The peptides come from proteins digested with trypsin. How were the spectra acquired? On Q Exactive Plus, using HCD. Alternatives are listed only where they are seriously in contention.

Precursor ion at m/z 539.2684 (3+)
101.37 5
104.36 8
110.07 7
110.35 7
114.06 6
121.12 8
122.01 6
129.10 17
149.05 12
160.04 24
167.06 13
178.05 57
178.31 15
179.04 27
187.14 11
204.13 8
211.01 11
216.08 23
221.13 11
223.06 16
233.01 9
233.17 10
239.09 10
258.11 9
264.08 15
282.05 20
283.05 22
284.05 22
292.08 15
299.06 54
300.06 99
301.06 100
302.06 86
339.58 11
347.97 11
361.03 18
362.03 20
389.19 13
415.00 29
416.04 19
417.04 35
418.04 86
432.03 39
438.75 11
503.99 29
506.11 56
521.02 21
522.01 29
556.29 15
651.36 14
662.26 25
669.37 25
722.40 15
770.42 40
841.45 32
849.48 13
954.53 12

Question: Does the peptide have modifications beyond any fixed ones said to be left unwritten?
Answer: Yep: carbamidomethylation on C1.

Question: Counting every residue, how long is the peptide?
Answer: The peptide has 15 residues.

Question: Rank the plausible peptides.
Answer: C[+57.0215]MLDAALATLNTHGK
Estimated confidence: 99%

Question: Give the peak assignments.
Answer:
110.07  imm(H)
129.10  y1-H2O
204.13  y2
264.08  a2
292.08  b2
556.29  y5
651.36  y6-H2O
662.26  b6
669.37  y6
770.42  y7
841.45  y8
954.53  y9

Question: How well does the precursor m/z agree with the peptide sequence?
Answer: Using the theoretical m/z of 539.2692, one obtains an error of -1.5 ppm.

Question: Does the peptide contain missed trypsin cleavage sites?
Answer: No.